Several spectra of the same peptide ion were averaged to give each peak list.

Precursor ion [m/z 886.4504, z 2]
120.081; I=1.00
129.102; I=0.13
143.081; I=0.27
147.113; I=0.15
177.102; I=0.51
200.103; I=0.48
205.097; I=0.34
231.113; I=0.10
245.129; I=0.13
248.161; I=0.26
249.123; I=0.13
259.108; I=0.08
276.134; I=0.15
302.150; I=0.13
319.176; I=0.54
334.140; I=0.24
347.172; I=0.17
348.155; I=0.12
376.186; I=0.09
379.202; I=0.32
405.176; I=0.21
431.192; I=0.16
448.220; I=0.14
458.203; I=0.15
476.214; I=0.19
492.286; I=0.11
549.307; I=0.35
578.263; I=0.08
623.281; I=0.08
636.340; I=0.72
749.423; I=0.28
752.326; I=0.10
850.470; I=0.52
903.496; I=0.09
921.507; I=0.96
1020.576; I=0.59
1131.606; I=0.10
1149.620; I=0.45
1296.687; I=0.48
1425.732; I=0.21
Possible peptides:
1) AAGFEFEVATISGLMTK (prob. 99%)
Calculated mass: 1770.8862 Da | Matched intensity: 94% | Protein's organism: Escherichia coli | Residues whose order the peaks leave open: none
Annotation: 120.081 imm(F) | 921.507 y9+ | 636.340 y6+ | 1020.576 y10+ | 319.176 a4+ | 850.470 y8+ | 177.102 int. GF-CO | 200.103 b3+ | 1296.687 y12+ | 1149.620 y11+ | 549.307 y5+ | 205.097 int. GF | 379.202 y3+ | 749.423 y7+ | 143.081 b2+ | 248.161 y2+ | 334.140 int. GFE | 405.176 int. AGFE | 1425.732 y13+ | 476.214 b5+ | 347.172 b4+ | 276.134 int. AGF | 458.203 b5-H2O+ | 147.113 y1+ | 448.220 a5+ | 302.150 int. GLM | 129.102 y1-H2O+ | 245.129 int. LM | 492.286 y4+ | 752.326 b7+ | 1131.606 y11-H2O+ | 376.186 int. FEV | 903.496 y9-H2O+ | 623.281 b6+

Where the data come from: In terms of species, the sample is from Escherichia coli. Frag. method: HCD.